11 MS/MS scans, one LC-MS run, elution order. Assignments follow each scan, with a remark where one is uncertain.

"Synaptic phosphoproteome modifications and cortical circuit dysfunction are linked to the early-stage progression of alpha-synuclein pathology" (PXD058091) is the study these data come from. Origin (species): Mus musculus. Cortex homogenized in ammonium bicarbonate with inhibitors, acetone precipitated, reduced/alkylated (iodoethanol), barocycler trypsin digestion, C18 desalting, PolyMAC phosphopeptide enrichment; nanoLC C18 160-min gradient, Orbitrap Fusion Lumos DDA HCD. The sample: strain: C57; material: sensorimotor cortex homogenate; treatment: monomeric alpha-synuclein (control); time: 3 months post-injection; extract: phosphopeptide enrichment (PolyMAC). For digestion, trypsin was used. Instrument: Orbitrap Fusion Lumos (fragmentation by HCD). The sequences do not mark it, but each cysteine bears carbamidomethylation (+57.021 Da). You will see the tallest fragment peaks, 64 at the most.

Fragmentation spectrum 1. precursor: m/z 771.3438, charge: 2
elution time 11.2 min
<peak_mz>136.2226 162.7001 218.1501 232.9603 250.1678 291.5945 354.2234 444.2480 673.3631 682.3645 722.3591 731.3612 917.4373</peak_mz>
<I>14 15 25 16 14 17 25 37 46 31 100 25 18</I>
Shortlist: {"KRS[+79.9663]PS[+79.9663]PSPTPEAK": 0.30, "KRS[+79.9663]PSPSPT[+79.9663]PEAK": 0.25, "KRS[+79.9663]PSPS[+79.9663]PTPEAK": 0.20, "other": 0.25}
The doubt is over which residue is modified.
Fragment annotation for the leading candidate: y2 218.15, b3-H3PO4 354.22, y4 444.25, prec-H3PO4++ 722.36

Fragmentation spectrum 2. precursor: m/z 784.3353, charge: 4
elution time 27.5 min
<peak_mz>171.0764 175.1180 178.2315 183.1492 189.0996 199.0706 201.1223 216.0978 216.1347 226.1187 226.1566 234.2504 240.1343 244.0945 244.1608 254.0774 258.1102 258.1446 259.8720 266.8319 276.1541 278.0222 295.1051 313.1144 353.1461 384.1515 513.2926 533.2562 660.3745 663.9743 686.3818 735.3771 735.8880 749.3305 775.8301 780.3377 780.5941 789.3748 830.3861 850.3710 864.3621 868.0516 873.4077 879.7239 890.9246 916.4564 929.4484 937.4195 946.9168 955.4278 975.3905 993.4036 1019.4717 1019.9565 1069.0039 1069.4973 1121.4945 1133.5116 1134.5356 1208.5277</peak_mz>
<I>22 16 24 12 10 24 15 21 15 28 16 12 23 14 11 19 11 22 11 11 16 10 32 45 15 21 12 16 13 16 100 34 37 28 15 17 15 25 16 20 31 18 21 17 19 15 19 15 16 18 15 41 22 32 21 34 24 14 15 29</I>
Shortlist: {"QSNAS[+79.9663]SDVEVEEKETNVSKEDTDQEEK": 0.45, "QSNASS[+79.9663]DVEVEEKETNVSKEDTDQEEK": 0.45}
The doubt is over which residue is modified.
Protein: PC4 and SFRS1-interacting protein (Psip1, Q99JF8)
Fragment annotation for the leading candidate: b2-NH3 199.07, b2 216.10, y2-H2O 258.14, y2 276.15, b3-NH3 313.11, b4-NH3 384.15, y4 533.26, y6 749.33, y7 864.36, y8-H2O 975.39, y8 993.40, y9 1121.49, y19++ 1133.51, y10 1208.53

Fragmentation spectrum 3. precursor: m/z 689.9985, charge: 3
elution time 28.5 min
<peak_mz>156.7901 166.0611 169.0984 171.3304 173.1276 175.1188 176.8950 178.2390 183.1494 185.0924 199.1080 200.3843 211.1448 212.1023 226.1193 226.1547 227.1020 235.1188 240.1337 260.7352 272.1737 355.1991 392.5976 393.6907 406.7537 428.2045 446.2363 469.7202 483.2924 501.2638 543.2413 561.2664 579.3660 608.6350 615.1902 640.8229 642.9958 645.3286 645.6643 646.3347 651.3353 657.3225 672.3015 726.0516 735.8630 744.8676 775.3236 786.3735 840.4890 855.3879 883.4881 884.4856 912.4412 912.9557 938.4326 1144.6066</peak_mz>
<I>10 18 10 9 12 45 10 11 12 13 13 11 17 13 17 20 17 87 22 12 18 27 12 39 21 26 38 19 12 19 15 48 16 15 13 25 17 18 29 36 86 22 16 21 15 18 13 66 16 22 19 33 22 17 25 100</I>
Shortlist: {"KPEKPLFSSTS[+79.9663]PQDSSPR": 0.65, "KPEKPLFS[+79.9663]STSPQDSSPR": 0.15, "KPEKPLFSS[+79.9663]TSPQDSSPR": 0.10, "KPEKPLFSST[+79.9663]SPQDSSPR": 0.05}
The doubt is over which residue is modified.
Fragment annotation for the leading candidate: b3-H2O++ 169.10, y1 175.12, b2 226.15, y2 272.17, b3 355.20, y7++ 393.69, y8-H3PO4++ 428.20, y4 446.24, b4 483.29, y5 561.27, y6-NH3 672.30, y7 786.37, b7 840.49, b15++ 855.39, b17-H2O++ 938.43

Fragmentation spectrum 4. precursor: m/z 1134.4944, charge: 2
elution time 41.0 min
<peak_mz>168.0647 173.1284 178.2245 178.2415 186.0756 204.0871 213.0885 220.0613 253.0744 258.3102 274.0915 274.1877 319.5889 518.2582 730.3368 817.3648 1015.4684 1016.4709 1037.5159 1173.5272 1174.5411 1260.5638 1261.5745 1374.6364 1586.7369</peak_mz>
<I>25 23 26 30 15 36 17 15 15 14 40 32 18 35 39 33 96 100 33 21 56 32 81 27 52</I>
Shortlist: {"S[+79.9663]LSNSNPDISGTPTSPDDEVR": 0.40, "SLSNS[+79.9663]NPDISGTPTSPDDEVR": 0.30, "SLS[+79.9663]NSNPDISGTPTSPDDEVR": 0.15, "SLSNSNPDIS[+79.9663]GTPTSPDDEVR": 0.05}
The doubt is over which residue is modified.
Protein: Dedicator of cytokinesis protein 7 (Dock7, Q8R1A4)
Fragment annotation for the leading candidate: y2 274.19, y4 518.26, y6 730.34, y7 817.36, y9 1015.47, y9 iso1 1016.47, y11 1173.53, y12 1260.56

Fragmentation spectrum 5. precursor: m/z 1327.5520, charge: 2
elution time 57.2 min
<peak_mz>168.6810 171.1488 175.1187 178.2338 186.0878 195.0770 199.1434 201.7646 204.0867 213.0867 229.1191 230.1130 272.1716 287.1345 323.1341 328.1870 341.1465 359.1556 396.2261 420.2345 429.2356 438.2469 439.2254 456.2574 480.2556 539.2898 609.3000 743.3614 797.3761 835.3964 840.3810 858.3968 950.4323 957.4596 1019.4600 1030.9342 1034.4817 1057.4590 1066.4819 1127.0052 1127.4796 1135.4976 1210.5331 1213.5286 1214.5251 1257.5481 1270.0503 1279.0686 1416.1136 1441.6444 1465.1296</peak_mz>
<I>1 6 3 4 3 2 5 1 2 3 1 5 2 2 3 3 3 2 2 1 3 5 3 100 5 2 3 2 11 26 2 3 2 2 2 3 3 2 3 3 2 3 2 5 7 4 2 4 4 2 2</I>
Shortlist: {"GQTPLTEGSEDLDGHS[+79.9663]DPEESFAR": 0.90}
Modifications: phosphorylation on S16
Theoretical neutral mass: 2653.0817 Da
Precursor mass error: +2.9 ppm
Bonds covered: 7 of 23
Protein: Reticulophagy regulator 3 (Retreg3, Q9CQV4)
Fragment annotation: y1 175.12, b2 186.09, b3 287.13, y4 480.26, y5 609.30, y7 835.40, y8 950.43, y9-H3PO4 1019.46, y21-H3PO4++ 1135.50, y11-H3PO4 1213.53, y11-H3PO4 iso1 1214.53, y13-H3PO4 1441.64

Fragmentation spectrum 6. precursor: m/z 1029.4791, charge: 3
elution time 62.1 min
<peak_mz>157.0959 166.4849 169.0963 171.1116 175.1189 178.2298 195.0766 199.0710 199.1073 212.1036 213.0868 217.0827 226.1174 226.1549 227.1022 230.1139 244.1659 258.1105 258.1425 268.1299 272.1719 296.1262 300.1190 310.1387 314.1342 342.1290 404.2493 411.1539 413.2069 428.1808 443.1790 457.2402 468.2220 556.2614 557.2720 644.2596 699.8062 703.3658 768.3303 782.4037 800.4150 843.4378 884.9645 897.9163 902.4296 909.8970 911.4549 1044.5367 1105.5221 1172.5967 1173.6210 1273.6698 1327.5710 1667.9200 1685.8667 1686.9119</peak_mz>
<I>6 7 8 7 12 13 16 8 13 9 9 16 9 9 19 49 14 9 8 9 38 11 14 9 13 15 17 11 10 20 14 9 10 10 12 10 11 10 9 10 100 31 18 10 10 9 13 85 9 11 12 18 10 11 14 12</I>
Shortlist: {"TQSESETQESLT[+79.9663]PSEVTKPFPPSDASVK": 0.75, "other": 0.25}
Fragment annotation: internal SE-H2O 199.07, b2-H2O 212.10, b2-NH3 213.09, internal SE 217.08, internal KP 226.15, b2 230.11, internal QE 258.11, internal ASV 258.14, internal PSE-H2O 296.13, b3-NH3 300.12, internal PSE 314.13, y4 404.25, b4-H2O 428.18, b6-H2O 644.26, y7 703.37, y8-H2O 782.40, y8 800.42, y16++ 843.44, y17-H3PO4++ 884.96, y10 1044.54, y12 1273.67, y16 1685.87

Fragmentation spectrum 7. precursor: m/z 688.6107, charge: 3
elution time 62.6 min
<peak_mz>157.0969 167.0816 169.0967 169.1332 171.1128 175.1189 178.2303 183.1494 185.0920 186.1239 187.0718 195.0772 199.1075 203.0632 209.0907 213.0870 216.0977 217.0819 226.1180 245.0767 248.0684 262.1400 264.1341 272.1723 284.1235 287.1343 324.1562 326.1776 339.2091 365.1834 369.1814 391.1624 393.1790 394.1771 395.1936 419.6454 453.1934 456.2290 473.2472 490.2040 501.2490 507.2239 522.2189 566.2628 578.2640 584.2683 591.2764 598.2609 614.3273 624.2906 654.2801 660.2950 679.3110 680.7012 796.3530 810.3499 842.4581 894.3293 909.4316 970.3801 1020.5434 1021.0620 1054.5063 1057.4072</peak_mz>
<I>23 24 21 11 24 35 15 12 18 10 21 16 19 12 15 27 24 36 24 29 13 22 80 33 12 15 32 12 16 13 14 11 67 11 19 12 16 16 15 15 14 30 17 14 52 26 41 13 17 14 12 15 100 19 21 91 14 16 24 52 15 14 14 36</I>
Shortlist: {"GISQS[+79.9663]EPDLSCMTANMDK": 0.70, "GIS[+79.9663]QSEPDLSCMTANMDK": 0.25}
The doubt is over which residue is modified.
Protein: Voltage-dependent R-type calcium channel subunit alpha-1E (Cacna1e, Q61290)
Fragment annotation for the leading candidate: b2 171.11, y2 262.14, internal TAN 287.13, b4-NH3 369.18, y3 393.18, y4-NH3 490.20, y4 507.22, y5 578.26, b6-H3PO4 584.27, y6 679.31, b8-H3PO4 796.35, y7 810.35, b8 894.33, b9-H3PO4 909.43, y8 970.38, y9 1057.41

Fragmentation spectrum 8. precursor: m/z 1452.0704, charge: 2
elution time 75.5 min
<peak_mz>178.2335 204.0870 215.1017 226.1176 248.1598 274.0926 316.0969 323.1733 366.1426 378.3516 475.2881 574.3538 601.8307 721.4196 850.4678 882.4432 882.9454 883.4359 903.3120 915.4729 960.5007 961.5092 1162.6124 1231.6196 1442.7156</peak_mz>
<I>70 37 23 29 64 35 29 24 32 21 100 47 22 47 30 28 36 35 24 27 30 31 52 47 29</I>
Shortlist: {"DVMS[+79.9663]DETNNEETES[+79.9663]PSQEFVNITK": 0.50, "DVMSDET[+79.9663]NNEETES[+79.9663]PSQEFVNITK": 0.25, "DVMSDETNNEET[+79.9663]ES[+79.9663]PSQEFVNITK": 0.10}
The doubt is over which residue is modified.
Protein: Microtubule-associated protein 1B (Map1b, P14873)
Fragment annotation for the leading candidate: b2 215.10, y2 248.16, y4 475.29, y5 574.35, y6 721.42, y7 850.47, y8-H2O 960.50, y8-NH3 961.51, y10 1162.61, y11-H3PO4 1231.62

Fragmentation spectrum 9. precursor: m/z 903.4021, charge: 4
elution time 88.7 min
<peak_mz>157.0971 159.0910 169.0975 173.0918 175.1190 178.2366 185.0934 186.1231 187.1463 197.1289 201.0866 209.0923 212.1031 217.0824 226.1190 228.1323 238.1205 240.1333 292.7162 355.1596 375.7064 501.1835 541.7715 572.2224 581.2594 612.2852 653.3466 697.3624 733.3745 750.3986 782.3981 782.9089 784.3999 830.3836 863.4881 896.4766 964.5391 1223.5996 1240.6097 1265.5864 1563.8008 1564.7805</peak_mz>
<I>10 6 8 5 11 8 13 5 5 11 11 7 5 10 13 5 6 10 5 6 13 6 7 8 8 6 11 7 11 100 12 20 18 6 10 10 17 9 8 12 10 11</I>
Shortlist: {"SPWGKLDPYDS[+79.9663]S[+79.9663]EDDKEYVGFATLPNQVHR": 0.15, "SPWGKLDPYDS[+79.9663]SEDDKEY[+79.9663]VGFATLPNQVHR": 0.10, "SPWGKLDPYDSS[+79.9663]EDDKEY[+79.9663]VGFATLPNQVHR": 0.10, "SPWGKLDPY[+79.9663]DSS[+79.9663]EDDKEYVGFATLPNQVHR": 0.10, "other": 0.55}
The doubt is over which residue is modified.
Fragment annotation for the leading candidate: a2 157.10, imm W 159.09, internal AT 173.09, y1 175.12, b2 185.09, internal GK 186.12, internal PN 212.10, y6++ 375.71, y5 653.35, y6-NH3 733.37, y6 750.40, b7 784.40, y7 863.49, y8 964.54

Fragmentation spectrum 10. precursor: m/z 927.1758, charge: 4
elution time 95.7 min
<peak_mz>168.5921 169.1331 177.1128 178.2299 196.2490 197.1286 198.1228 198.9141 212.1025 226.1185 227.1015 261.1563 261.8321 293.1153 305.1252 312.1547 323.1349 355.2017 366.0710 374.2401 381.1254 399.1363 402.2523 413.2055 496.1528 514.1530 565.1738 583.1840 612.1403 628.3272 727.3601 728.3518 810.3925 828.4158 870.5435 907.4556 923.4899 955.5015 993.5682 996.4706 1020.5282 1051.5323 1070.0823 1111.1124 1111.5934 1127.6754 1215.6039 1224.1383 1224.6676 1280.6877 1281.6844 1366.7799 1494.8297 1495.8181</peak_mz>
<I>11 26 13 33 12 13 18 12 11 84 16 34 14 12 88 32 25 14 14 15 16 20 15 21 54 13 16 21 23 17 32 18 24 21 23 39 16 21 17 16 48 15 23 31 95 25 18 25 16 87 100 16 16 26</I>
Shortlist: {"[-17.0265]-QS[+79.9663]SMDSEGNFNPQPVDTSNITIPEKLEYFINK": 0.45, "[-17.0265]-QSS[+79.9663]MDSEGNFNPQPVDTSNITIPEKLEYFINK": 0.40}
The doubt is over which residue is modified.
Protein: Ryanodine receptor 2 (Ryr2, E9Q401)
Fragment annotation for the leading candidate: y2 261.16, b3 366.07, y3 374.24, b4-H3PO4 399.14, b5-H3PO4 514.15, b5 612.14, y19++ 1111.11, y10 1280.69, y10 iso1 1281.68, y12 1494.83

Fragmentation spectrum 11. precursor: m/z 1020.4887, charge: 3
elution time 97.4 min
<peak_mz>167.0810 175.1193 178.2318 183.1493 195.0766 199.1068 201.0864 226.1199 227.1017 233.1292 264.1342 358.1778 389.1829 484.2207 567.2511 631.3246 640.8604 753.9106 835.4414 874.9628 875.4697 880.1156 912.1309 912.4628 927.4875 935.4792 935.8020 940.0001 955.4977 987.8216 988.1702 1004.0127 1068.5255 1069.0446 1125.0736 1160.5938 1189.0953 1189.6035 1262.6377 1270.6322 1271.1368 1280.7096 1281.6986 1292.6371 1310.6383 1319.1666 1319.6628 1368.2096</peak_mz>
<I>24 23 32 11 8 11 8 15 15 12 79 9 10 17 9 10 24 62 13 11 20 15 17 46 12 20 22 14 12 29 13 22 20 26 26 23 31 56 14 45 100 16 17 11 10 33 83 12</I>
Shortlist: {"ASS[+79.9663]PPYGALEEELEPEPSAFSFLSLRR": 0.60, "AS[+79.9663]SPPYGALEEELEPEPSAFSFLSLRR": 0.30}
The doubt is over which residue is modified.
Protein: Spermatogenesis-associated protein 2-like protein (Spata2l, Q8BNN1)
Fragment annotation for the leading candidate: y1 175.12, internal PPY 358.18, internal PYGA 389.18, y11++ 640.86, y13++ 753.91, y15++ 874.96, y15++ iso1 875.47, y24+++ 912.13, y24+++ iso1 912.46, prec-H3PO4+++ 987.82, y17++ 1004.01, y18++ 1068.53, y19++ 1125.07, y20++ 1160.59, y21++ 1189.10, y21++ iso1 1189.60, y22++ 1270.63, y22++ iso1 1271.14, y11 1280.71, y23-NH3++ 1310.64, y23++ 1319.17, y23++ iso1 1319.66